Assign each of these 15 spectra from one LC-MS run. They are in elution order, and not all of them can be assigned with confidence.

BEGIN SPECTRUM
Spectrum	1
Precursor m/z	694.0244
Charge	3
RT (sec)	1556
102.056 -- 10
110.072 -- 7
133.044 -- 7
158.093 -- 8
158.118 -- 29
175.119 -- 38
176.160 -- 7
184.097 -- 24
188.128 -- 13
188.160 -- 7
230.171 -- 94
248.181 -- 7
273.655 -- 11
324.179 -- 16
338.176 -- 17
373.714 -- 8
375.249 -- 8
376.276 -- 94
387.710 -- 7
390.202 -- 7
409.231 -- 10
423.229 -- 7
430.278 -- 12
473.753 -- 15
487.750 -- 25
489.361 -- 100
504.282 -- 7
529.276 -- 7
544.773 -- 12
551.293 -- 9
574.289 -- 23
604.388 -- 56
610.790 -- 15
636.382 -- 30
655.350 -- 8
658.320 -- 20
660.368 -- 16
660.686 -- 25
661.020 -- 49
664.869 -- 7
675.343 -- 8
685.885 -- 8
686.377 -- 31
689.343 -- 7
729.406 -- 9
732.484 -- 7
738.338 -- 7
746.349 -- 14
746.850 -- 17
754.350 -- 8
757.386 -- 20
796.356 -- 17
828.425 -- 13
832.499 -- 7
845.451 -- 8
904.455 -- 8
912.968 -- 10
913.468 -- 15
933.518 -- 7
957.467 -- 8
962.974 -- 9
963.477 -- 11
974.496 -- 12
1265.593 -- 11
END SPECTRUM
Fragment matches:
376.276 y1 +K[+229.1629]
489.361 y2 +I
604.388 y3 +D
832.499 y4 +K[+100.0160]
390.202 b1 +[+229.1629]-C[+57.0215]
273.655 b2++ +R
675.343 b3 +E
338.176 b3++
387.710 b4++ +V
845.451 b5 +A
423.229 b5++
974.496 b6 +E
487.750 b6++
544.773 b7++ +N
796.356 b10++ +C[+57.0215]K[+100.0160]D
529.276 b2-NH3
658.320 b3-NH3
757.386 b4-NH3
828.425 b5-NH3
957.467 b6-NH3
102.056 immonium E
133.044 immonium C(cam)
230.171 tag ion
Hits:
* [+229.1629]-C[+57.0215]REVAENC[+57.0215]K[+100.0160]DIK[+229.1629] [90%]

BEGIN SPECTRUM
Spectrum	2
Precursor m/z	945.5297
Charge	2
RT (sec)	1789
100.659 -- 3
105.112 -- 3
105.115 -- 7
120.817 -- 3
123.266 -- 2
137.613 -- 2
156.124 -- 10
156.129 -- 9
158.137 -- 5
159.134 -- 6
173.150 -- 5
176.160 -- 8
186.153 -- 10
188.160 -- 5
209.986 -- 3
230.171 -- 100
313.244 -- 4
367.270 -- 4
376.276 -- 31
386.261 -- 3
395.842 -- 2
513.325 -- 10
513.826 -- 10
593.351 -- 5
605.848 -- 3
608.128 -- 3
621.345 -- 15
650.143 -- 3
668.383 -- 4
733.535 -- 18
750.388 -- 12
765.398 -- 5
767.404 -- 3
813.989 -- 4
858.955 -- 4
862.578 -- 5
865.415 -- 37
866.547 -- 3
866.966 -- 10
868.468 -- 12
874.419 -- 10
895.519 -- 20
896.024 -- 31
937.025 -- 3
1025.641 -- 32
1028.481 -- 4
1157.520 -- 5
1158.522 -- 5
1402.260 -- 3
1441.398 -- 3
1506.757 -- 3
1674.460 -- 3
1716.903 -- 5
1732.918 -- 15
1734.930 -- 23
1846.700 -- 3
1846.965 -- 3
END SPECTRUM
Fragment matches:
376.276 y1 +K[+229.1629]
733.535 y2 +K[+229.1629]
862.578 y3 +E
1025.641 y4 +Y
513.325 y4++
621.345 b2 +[+229.1629]-YK[+100.0160]
750.388 b3 +E
865.415 b4 +D
1028.481 b5 +Y
1157.520 b6 +E
593.351 a2
765.398 internal DYEK[+229.1629]
230.171 tag ion
513.826 y4++ 13C
1158.522 b6 13C
Hits:
* [+229.1629]-YK[+100.0160]EDYEK[+229.1629]K[+229.1629] [90%]

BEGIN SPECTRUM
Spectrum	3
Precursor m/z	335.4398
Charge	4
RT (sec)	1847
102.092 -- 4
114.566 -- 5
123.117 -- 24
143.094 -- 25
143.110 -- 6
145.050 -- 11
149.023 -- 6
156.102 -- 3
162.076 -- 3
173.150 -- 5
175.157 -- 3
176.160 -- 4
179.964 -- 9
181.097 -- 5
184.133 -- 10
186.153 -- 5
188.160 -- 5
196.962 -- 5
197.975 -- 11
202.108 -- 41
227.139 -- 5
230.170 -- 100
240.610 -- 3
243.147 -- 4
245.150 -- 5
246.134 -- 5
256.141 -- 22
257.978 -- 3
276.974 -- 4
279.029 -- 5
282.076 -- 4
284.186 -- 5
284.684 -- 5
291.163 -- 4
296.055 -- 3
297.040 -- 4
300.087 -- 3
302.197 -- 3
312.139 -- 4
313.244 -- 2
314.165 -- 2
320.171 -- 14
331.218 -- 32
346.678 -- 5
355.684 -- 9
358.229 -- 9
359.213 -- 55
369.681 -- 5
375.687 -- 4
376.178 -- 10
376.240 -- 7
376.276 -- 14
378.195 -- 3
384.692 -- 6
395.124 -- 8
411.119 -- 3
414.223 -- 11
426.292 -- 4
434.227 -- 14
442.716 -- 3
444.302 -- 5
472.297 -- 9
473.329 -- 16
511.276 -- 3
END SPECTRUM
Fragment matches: -
Hits: unidentified

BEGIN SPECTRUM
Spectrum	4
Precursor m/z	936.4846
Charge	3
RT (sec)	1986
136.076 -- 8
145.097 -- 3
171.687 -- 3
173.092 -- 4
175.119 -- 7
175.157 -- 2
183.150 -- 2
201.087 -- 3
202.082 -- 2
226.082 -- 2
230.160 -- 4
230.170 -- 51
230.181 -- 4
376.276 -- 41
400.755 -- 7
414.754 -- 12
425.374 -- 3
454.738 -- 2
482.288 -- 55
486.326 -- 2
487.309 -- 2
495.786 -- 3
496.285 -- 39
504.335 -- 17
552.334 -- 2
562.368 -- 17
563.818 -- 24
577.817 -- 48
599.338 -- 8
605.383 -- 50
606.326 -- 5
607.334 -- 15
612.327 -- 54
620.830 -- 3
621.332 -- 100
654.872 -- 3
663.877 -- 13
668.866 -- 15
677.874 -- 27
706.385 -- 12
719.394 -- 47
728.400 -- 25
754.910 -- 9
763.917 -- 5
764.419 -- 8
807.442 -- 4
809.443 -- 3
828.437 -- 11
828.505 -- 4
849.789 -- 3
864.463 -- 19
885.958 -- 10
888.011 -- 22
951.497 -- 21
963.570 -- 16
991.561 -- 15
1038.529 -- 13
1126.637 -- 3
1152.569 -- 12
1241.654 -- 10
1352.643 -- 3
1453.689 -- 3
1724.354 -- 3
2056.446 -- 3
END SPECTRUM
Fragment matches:
376.276 y1 +K[+229.1629]
504.335 y2 +Q
605.383 y3 +T
807.442 y5 +SD
864.463 y6 +G
951.497 y7 +S
1038.529 y8 +S
1152.569 y9 +N
1352.643 y11 +AE
1453.689 y12 +T
828.505 b4
414.754 b4++
991.561 b5 +Y
496.285 b5++
577.817 b6++ +Y
1241.654 b7 +S
621.332 b7++
677.874 b8++ +L
728.400 b9++ +T
763.917 b10++ +A
828.437 b11++ +E
486.326 y2-H2O
487.309 y2-NH3
612.327 b7-H2O++
668.866 b8-H2O++
719.394 b9-H2O++
754.910 b10-H2O++
963.570 a5
145.097 internal TA-CO
173.092 internal TA
201.087 internal AE
202.082 internal NS
136.076 immonium Y
230.170 tag ion
764.419 b10++ 13C
Hits:
* [+229.1629]-K[+229.1629]D[-18.0106]SGYYSLTAENSSGSDTQK[+229.1629] [75%]
* [+229.1629]-K[+229.1629]DS[-18.0106]GYYSLTAENSSGSDTQK[+229.1629] [15%]
The peaks do not settle the modification site.

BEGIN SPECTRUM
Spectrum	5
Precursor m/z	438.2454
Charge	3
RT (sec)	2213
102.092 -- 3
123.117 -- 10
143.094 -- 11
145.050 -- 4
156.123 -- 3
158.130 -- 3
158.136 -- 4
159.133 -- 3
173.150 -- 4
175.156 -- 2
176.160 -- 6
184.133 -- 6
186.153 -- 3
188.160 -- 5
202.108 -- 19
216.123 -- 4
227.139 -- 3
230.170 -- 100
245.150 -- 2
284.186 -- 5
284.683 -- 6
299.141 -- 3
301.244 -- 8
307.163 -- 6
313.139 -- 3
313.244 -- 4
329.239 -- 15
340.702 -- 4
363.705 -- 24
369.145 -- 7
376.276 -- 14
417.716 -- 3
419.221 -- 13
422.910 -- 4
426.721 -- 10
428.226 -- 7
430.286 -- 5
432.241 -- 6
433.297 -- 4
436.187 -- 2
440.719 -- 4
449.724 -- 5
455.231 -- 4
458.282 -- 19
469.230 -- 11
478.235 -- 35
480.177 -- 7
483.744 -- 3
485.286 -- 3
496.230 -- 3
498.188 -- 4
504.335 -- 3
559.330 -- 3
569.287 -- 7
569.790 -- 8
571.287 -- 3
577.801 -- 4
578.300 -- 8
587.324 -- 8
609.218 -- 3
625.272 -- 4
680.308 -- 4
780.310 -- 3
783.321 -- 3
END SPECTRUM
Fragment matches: -
Hits: no reliable match

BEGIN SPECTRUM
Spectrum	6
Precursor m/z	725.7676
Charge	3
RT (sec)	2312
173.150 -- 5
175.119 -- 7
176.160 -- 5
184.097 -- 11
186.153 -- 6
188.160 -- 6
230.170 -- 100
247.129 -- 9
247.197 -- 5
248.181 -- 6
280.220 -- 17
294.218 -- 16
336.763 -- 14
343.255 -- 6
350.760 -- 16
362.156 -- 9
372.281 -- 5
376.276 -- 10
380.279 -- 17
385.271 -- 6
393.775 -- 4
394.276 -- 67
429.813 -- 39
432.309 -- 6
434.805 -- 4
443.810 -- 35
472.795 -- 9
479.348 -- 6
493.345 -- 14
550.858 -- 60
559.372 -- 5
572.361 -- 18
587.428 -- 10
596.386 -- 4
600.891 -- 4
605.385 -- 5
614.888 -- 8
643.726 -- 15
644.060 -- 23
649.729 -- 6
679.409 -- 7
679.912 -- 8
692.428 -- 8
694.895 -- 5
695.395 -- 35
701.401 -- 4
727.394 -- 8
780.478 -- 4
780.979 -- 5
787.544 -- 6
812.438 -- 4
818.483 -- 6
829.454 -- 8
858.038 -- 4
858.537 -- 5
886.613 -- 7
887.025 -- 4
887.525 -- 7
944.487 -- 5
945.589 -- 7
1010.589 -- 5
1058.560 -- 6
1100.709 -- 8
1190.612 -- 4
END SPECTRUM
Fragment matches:
376.276 y1 +K[+229.1629]
818.483 y4 +K[+100.0160]VD
1190.612 y7 +DQE
587.428 b1 +[+229.1629]-K[+229.1629]
294.218 b1++
350.760 b2++ +L
787.544 b3 +S
394.276 b3++
886.613 b4 +V
443.810 b4++
493.345 b5++ +V
1100.709 b6 +D
550.858 b6++
614.888 b7++ +Q
679.409 b8++ +E
572.361 y3-H2O
1058.560 y6-NH3
385.271 b3-H2O++
434.805 b4-H2O++
230.170 tag ion
679.912 b8++ 13C
Hits:
* [+229.1629]-K[+229.1629]LSVVDQEK[+100.0160]VDK[+229.1629] [90%]

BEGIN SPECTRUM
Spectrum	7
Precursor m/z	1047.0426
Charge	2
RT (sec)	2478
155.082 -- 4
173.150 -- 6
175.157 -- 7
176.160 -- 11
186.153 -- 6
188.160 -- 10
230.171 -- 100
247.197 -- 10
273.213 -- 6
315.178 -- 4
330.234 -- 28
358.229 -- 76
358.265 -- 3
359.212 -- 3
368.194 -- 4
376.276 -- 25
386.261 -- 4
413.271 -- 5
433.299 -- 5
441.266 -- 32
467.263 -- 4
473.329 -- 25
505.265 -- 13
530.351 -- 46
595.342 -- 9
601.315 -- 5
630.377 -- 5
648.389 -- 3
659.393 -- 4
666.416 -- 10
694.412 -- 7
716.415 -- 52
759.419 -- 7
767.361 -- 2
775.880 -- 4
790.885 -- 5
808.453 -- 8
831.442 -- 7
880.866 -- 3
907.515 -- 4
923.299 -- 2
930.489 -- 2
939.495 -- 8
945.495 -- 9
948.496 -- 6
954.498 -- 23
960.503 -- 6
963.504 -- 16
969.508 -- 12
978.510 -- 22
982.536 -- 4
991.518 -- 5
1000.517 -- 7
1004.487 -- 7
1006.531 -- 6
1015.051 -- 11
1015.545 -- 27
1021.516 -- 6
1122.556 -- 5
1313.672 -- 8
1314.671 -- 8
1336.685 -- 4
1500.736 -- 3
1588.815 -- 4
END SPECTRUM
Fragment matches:
376.276 y1 +K[+229.1629]
473.329 y2 +P
530.351 y3 +G
659.393 y4 +E
716.415 y5 +G
831.442 y6 +D
1021.516 y7 +W[+3.9949]
1122.556 y8 +T
1588.815 y13
358.229 b1 +[+229.1629]-Q
505.265 b2 +M[+15.9949]
358.265 y1-H2O
1004.487 y7-NH3
441.266 b2-CH4SO
595.342 b4-CH4SO
694.412 b5-CH4SO
808.453 b6-CH4SO
907.515 b7-CH4SO
954.498 b7-NH3
1313.672 b10-CH4SO
330.234 a1
155.082 internal PG
368.194 internal PGVN
467.263 internal PGVNV
230.171 tag ion
1314.671 b10-CH4SO 13C
Hits:
* [+229.1629]-QM[+15.9949]PGVNVTW[+3.9949]DGEGPK[+229.1629] [90%]

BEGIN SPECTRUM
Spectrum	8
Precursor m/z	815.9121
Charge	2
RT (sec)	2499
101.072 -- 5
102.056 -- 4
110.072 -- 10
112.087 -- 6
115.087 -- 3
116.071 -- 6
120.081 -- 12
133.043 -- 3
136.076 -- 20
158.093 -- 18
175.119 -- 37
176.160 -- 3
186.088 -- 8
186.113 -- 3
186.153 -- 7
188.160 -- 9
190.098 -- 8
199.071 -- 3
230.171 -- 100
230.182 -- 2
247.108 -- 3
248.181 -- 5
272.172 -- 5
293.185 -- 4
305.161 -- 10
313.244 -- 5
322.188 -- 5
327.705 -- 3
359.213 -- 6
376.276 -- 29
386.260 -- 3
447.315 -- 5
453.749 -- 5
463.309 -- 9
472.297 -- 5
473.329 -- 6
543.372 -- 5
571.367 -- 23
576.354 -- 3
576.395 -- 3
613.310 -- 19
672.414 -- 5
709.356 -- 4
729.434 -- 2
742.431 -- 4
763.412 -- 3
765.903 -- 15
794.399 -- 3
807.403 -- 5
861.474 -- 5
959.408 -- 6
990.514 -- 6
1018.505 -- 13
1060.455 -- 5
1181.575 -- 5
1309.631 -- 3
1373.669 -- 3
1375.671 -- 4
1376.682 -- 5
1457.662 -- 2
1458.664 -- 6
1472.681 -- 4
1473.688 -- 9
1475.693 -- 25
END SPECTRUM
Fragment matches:
175.119 y1 +R
322.188 y2 +F
613.310 y4 +YQ
959.408 y7 +GC[+57.0215]E
1060.455 y8 +T
571.367 b2 +[+229.1629]-LK[+100.0160]
672.414 b3 +T
729.434 b4 +G
1018.505 b6 +C[+57.0215]E
1181.575 b7 +Y
1309.631 b8 +Q
158.093 y1-NH3
305.161 y2-NH3
543.372 a2
990.514 a6
807.403 parent-NH3++
101.072 immonium Q
102.056 immonium E
112.087 immonium R-NH3
120.081 immonium F
133.043 immonium C(cam)
136.076 immonium Y
230.171 tag ion
Hits:
* [+229.1629]-LK[+100.0160]TGC[+57.0215]EYQFR [90%]

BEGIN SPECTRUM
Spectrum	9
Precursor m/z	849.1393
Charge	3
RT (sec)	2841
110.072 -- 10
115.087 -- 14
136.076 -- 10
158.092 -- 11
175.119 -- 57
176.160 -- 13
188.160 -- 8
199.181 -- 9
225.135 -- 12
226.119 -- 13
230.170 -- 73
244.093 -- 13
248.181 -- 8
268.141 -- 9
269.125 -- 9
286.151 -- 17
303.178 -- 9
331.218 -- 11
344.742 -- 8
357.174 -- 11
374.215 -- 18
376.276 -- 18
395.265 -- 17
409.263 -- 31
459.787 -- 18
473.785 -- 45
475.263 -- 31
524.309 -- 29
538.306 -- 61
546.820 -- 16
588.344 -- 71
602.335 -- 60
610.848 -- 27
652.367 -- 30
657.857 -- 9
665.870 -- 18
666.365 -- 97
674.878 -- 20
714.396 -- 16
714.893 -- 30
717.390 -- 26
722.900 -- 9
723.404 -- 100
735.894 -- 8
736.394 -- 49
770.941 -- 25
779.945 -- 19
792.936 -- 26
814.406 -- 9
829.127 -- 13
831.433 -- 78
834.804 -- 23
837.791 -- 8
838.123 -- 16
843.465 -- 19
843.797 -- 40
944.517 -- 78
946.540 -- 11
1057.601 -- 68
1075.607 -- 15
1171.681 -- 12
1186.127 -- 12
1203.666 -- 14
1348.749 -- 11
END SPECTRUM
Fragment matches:
175.119 y1 +R
303.178 y2 +Q
374.215 y3 +A
475.263 y4 +T
588.344 y5 +L
717.390 y6 +E
831.433 y7 +N
944.517 y8 +I
1057.601 y9 +L
331.218 b1 +[+229.1629]-T
344.742 b2++ +K[+229.1629]
409.263 b3++ +E
473.785 b4++ +E
1075.607 b5 +E
538.306 b5++
1203.666 b6 +Q
602.335 b6++
666.365 b7++ +Q
158.092 y1-NH3
286.151 y2-NH3
814.406 y7-NH3
657.857 b7-NH3++
736.394 b8-NH3++
792.936 b9-NH3++
843.465 parent-NH3+++
244.093 internal NE
230.170 tag ion
843.797 parent-NH3+++ 13C
Hits:
* [+229.1629]-TK[+229.1629]EEEQQR[+0.9840]LINELTAQR [90%]

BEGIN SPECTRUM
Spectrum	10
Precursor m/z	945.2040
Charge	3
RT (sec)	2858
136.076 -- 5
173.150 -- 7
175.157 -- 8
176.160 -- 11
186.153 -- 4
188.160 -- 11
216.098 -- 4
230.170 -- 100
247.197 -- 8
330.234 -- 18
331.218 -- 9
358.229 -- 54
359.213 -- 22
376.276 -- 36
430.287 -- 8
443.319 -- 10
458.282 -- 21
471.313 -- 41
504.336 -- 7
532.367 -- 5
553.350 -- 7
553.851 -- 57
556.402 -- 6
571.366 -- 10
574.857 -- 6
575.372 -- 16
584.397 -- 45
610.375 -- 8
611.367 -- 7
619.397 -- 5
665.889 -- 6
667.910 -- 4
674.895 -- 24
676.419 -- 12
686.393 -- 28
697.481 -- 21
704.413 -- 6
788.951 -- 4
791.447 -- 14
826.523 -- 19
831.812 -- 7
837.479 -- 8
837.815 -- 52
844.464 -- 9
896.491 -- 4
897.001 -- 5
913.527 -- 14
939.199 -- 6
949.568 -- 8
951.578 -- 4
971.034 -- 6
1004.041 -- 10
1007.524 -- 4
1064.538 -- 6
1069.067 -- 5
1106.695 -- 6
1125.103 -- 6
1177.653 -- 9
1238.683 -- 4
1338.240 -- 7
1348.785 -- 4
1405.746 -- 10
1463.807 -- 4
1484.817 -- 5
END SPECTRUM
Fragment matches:
376.276 y1 +K[+229.1629]
504.336 y2 +Q
575.372 y3 +A
704.413 y4 +E
791.447 y5 +S
574.857 y6++ +K[+229.1629]
610.375 y7++ +A
1348.785 y8 +E
674.895 y8++
1463.807 y9 +D
788.951 y10++ +L
896.491 y12++ +SQ
1004.041 y14++ +SQ
1125.103 y16++ +LE
358.229 b1 +[+229.1629]-Q
471.313 b2 +L
584.397 b3 +L
697.481 b4 +L
826.523 b5 +E
1484.817 b11
665.889 y8-H2O++
844.464 y11-NH3++
330.234 a1
443.319 a2
556.402 a3
939.199 parent-NH3+++
216.098 internal SQ
230.170 tag ion
Hits:
* [+229.1629]-QLLLESQSQLDEAK[+229.1629]SEAQK[+229.1629] picked at isotope +1 [99%]

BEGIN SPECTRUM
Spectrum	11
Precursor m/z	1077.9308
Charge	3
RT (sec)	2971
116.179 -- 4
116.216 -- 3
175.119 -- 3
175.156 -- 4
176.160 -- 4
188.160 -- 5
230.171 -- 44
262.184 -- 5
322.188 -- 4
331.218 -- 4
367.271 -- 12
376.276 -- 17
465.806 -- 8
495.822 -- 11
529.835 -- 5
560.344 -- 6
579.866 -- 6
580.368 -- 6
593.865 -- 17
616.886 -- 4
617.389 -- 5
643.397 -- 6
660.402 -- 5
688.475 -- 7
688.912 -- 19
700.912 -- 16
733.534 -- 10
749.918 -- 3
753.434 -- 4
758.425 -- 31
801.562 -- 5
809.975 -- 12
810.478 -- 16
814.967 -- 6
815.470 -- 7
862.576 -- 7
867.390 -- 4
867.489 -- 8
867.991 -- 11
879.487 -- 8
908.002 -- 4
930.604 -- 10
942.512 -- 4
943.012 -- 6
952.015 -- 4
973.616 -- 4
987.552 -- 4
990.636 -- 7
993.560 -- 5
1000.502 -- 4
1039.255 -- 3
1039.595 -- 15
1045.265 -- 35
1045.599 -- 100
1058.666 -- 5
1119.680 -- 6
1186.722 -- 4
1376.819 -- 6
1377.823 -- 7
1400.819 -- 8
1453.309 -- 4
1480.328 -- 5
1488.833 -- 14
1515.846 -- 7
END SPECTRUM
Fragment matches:
376.276 y1 +K[+229.1629]
862.576 y3 +K[+229.1629]E
990.636 y4 +Q
495.822 y4++
1119.680 y5 +E
560.344 y5++
616.886 y6++ +L
973.616 y4-NH3
230.171 tag ion
617.389 y6++ 13C
Hits:
* [+229.1629]-RLAEAEM[+15.9949]HVHHLESLLEQK[+229.1629]EK[+229.1629] picked at isotope +1 [45%]

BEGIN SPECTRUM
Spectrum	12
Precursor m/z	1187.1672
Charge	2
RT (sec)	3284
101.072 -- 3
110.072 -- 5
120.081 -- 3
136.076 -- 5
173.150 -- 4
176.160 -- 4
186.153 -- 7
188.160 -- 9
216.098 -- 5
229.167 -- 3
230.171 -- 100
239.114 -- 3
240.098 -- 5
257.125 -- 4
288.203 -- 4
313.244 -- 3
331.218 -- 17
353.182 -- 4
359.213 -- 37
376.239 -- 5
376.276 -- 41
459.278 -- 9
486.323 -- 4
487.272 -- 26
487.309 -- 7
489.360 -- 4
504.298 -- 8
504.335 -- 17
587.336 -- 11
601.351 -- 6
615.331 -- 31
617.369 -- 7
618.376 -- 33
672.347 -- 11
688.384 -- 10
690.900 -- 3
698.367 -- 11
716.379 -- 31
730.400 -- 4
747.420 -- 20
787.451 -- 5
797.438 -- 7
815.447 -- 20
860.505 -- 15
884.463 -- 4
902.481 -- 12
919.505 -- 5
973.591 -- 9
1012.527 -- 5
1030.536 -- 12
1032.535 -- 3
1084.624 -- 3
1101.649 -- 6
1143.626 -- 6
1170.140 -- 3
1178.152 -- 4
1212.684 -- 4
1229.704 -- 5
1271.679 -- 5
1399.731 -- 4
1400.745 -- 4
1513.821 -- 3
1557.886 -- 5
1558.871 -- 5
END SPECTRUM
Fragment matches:
376.276 y1 +K[+229.1629]
504.335 y2 +Q
618.376 y3 +N
747.420 y4 +E
860.505 y5 +L
973.591 y6 +L
1101.649 y7 +Q
1229.704 y8 +Q
1557.886 y11 +SQL
359.213 b1 +[+229.1629]-E
487.272 b2 +Q
615.331 b3 +Q
716.379 b4 +T
815.447 b5 +V
902.481 b6 +S
1030.536 b7 +Q
1143.626 b8 +L
1271.679 b9 +Q
1399.731 b10 +Q
486.323 y2-H2O
487.309 y2-NH3
601.351 y3-NH3
730.400 y4-NH3
1084.624 y7-NH3
1212.684 y8-NH3
698.367 b4-H2O
797.438 b5-H2O
884.463 b6-H2O
1012.527 b7-H2O
331.218 a1
459.278 a2
587.336 a3
688.384 a4
787.451 a5
1178.152 parent-NH3++
216.098 internal SQ
257.125 internal QQ
101.072 immonium Q
230.171 tag ion
1400.745 b10 13C
Hits:
* [+229.1629]-EQQTVSQLQQLLENQK[+229.1629] picked at isotope +1 [99%]

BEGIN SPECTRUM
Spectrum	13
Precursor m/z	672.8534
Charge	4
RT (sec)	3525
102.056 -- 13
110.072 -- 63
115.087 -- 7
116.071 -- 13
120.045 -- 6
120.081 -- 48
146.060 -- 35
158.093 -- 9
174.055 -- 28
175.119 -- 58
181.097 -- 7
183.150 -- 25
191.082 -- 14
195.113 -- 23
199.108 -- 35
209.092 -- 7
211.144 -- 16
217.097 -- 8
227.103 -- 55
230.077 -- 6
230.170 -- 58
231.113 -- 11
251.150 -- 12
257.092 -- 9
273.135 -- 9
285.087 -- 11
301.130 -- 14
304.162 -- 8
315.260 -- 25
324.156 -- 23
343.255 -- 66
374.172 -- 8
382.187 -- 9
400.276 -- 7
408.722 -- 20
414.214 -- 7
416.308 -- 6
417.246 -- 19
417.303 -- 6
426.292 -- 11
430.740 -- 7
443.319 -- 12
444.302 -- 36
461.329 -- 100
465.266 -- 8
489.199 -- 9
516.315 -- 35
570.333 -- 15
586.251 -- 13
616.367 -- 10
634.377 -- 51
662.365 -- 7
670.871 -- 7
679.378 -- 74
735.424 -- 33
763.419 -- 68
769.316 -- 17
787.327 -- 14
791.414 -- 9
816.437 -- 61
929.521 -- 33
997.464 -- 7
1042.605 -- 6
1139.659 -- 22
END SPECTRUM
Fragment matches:
175.119 y1 +R
304.162 y2 +E
417.246 y3 +L
516.315 y4 +V
679.378 y5 +Y
816.437 y6 +H
408.722 y6++
929.521 y7 +L
465.266 y7++
1042.605 y8 +I
1139.659 y9 +P
570.333 y9++
670.871 y12++ +GGS
343.255 b1 +[+229.1629]-L
444.302 b2 +T
634.377 b3 +W[+3.9949]
763.419 b4 +E
158.093 y1-NH3
426.292 b2-H2O
616.367 b3-H2O
315.260 a1
416.308 a2
735.424 a4
183.150 internal PI-CO
195.113 internal PP
199.108 internal EP-CO
209.092 internal EP-H2O
211.144 internal PI
227.103 internal EP
230.077 internal DGG
251.150 internal LH
273.135 internal HY-CO
301.130 internal HY
324.156 internal EPP
374.172 internal PEF
414.214 internal LHY
489.199 internal PEFD
586.251 internal PPEFD
102.056 immonium E
110.072 immonium H
120.081 immonium F
230.170 tag ion
Hits:
* [+229.1629]-LTW[+3.9949]EPPEFDGGSPILHYVLER [90%]

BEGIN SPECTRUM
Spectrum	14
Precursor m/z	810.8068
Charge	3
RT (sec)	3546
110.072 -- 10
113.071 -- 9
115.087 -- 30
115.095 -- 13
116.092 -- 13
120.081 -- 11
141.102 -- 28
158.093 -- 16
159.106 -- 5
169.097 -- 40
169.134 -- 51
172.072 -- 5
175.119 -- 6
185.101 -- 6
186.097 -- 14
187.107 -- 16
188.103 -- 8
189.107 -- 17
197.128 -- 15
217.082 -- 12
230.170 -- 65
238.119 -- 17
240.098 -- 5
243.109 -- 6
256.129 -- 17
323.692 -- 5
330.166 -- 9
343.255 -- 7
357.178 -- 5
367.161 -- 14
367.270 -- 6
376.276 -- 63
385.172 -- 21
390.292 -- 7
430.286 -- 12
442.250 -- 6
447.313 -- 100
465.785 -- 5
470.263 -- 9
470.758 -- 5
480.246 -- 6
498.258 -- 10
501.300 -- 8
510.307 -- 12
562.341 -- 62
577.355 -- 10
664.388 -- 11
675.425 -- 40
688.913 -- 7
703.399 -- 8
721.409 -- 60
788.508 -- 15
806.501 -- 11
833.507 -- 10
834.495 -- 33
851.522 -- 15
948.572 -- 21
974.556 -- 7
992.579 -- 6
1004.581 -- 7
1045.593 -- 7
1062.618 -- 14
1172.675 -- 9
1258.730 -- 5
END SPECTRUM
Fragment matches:
376.276 y1 +K[+229.1629]
447.313 y2 +A
562.341 y3 +D
675.425 y4 +L
788.508 y5 +L
1004.581 y7 +SE
1172.675 y9 +PA
343.255 b1 +[+229.1629]-L
430.286 b2 +S
577.355 b3 +F
664.388 b4 +S
721.409 b5 +G
834.495 b6 +L
1062.618 b8 +R[+0.9840]A
1258.730 b10 +PV
703.399 b5-H2O
974.556 b7-NH3
1045.593 b8-NH3
806.501 a6
141.102 internal AP-CO
169.097 internal AP
169.134 internal PV-CO
197.128 internal PV
217.082 internal SE
238.119 internal PAS-H2O
256.129 internal PAS
330.166 internal SEL
385.172 internal PASE
498.258 internal PASEL
120.081 immonium F
230.170 tag ion
Hits:
* [+229.1629]-LSFSGLR[+0.9840]APVPASELLDAK[+229.1629] [90%]

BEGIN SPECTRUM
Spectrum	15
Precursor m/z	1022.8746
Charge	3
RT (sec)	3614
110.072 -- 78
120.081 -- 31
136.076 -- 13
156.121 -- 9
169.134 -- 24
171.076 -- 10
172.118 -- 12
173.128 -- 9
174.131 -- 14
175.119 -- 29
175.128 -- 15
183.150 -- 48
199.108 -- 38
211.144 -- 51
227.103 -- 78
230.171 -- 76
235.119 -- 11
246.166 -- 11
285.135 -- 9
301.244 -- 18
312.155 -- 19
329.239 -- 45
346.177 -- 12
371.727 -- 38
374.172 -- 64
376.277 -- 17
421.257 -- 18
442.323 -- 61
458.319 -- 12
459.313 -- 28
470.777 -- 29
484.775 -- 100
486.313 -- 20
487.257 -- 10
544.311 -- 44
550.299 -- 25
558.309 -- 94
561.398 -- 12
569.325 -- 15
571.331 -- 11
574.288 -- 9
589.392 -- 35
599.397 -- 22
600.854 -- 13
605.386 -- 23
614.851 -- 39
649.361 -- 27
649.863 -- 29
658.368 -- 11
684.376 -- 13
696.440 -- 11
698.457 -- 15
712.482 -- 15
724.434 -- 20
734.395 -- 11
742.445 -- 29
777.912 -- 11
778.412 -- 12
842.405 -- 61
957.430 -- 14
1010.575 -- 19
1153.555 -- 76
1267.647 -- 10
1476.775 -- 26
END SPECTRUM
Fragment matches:
175.119 y1 +R
421.257 y3 +FV
550.299 y4 +E
842.405 y6 +YE
957.430 y7 +D
1153.555 y9 +PV
1476.775 y12 +PLL
329.239 b1 +[+229.1629]-V
442.323 b2 +I
589.392 b3 +F
742.445 b4 +H[+15.9949]
371.727 b4++
484.775 b6++ +PE
558.309 b7++ +F
614.851 b8++ +L
658.368 b9++ +S
724.434 b4-H2O
649.361 b9-H2O++
301.244 a1
561.398 a3
183.150 internal PL-CO
199.108 internal PE-CO
211.144 internal PL
227.103 internal PE
312.155 internal PVD
374.172 internal PEF
487.257 internal PEFL
574.288 internal PEFLS
110.072 immonium H
120.081 immonium F
136.076 immonium Y
230.171 tag ion
649.863 b9-H2O++ 13C
Hits:
* [+229.1629]-VIFH[+15.9949]PEFLSSTSPLLPVDYEEFVR [75%]

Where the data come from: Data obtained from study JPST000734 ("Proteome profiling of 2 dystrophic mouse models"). In terms of species, the sample is from Mus musculus. Proteins were proteolysed with trypsin. The measurements used Q Exactive as the mass spectrometer and HCD for fragmentation.